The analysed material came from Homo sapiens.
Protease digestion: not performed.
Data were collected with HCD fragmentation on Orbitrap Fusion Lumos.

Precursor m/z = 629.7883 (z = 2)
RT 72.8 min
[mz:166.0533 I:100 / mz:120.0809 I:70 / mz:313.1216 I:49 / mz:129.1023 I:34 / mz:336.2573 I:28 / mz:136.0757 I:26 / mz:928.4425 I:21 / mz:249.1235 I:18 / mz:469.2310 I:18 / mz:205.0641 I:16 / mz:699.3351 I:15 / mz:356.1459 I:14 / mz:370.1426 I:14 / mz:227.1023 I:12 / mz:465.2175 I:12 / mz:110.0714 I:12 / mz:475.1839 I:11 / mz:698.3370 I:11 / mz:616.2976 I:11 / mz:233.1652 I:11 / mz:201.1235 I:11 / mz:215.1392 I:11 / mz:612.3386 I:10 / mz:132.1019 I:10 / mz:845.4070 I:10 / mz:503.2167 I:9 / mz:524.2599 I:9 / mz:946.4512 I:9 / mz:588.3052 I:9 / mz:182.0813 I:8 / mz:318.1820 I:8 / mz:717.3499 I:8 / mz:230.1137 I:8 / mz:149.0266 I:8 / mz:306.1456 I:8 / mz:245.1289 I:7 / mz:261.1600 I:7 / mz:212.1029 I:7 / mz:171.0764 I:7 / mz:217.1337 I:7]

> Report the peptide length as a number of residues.
Its length is 10 residues.

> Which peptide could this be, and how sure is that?
FPEELTQTFM(ox)
Confidence: 99%

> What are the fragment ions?
120.0809 [F immonium]; 166.0533 [y1]; 212.1029 [internal TQ-18]; 215.1392 [internal LT]; 217.1337 [a2]; 227.1023 [internal PE]; 230.1137 [internal TQ]; 245.1289 [b2]; 249.1235 [y2-64]; 313.1216 [y2]; 356.1459 [internal PEE]; 469.2310 [internal PEEL]; 503.2167 [b4]; 588.3052 [a5]; 616.2976 [b5]; 698.3370 [internal PEELTQ]; 699.3351 [b6-18]; 717.3499 [b6]; 845.4070 [b7]; 928.4425 [b8-18]; 946.4512 [b8]